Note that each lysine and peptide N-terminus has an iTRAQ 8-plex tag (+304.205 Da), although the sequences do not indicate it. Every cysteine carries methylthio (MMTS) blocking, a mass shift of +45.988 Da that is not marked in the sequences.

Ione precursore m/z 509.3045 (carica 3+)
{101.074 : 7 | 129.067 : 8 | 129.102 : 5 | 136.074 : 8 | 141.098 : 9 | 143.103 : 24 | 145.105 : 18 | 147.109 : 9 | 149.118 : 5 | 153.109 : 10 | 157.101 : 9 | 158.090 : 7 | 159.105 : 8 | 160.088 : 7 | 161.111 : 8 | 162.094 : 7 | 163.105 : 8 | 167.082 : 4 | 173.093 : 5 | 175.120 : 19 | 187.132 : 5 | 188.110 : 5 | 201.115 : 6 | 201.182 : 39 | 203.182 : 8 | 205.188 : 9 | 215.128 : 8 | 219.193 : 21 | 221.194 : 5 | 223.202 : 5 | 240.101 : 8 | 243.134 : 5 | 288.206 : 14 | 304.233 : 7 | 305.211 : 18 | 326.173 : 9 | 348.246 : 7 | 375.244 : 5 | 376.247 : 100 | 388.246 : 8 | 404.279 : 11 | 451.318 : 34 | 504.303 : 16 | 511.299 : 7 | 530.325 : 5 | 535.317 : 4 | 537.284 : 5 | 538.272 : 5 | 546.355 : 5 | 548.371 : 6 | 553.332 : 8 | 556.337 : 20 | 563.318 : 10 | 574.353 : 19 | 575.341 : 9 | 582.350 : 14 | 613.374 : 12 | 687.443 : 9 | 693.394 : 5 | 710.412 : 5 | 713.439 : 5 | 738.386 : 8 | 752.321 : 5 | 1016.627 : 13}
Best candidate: APTIEQMK (strong)
Modifications: only the fixed ones | Formula: C53[13C]14H116N16[15N]2O19S | Calculated monoisotopic mass: 1524.8795 Da | Backbone bonds with an ion: 6 of 7 | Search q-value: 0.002 | From protein: Mitogen-activated protein kinase 1 (MAPK1, P28482) | Taxon: Homo sapiens | Neutral mass: 1524.892 Da | Order taken from the database: P2-T3
What each peak is: {"y1": 451.318, "y2": 582.350, "y3": 710.412, "b1": 376.247, "b3": 574.353, "b4": 687.443, "y3-17": 693.394, "b3-18": 556.337, "a3": 546.355, "whole tag": 305.211}

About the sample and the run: Sample origin: Homo sapiens. Conditions of this sample: strain: Calu-3; material: cells. Protease for the digest: trypsin. The instrument in this experiment was TripleTOF 5600.